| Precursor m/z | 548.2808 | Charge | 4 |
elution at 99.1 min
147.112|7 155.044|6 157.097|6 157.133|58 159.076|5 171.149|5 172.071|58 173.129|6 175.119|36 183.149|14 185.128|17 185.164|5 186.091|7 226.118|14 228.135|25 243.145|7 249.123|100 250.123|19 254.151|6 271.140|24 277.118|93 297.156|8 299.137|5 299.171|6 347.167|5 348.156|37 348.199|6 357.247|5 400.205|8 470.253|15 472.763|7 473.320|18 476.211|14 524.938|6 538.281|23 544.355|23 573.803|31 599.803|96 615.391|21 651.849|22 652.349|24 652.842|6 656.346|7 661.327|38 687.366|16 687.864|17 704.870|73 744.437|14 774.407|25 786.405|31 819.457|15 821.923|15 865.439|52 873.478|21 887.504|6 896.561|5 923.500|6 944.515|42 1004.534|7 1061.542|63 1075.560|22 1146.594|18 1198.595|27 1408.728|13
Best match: FEAISAYPIHGMEEAAGIKR, almost certain
PTMs: none
Molecular formula: C98H152N26O29S
Bonds covered: 15 of 19
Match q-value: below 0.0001
Taxon: Bdellovibrio bacteriovorus
Stretches of unproven order: F1-E2, G11-M12, G17-K19
Labelled peaks: a2 249.12, y11++ 599.80, b2 277.12, y13++ 704.87, y10 1061.54, internal AI-CO 157.13, y16++ 865.44, b3 348.16, y1 175.12, y14++ 786.41, y11 1198.60, y5 544.36, y8 873.48, y6 615.39, y4 473.32, internal AI 185.13, y13+++ 470.25, y15++ 821.92, y7 744.44, y13 1408.73, y11+++ 400.21, y12++ 656.35, internal SA 159.08

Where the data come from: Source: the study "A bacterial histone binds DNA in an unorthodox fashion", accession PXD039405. Conditions of this sample: organism: Bdellovibrio bacteriovorus; material: cells; extract: whole cell extract; method: Q Exactive, HCD, 120 min gradient. The protease here was trypsin. Precursors were fragmented using HCD.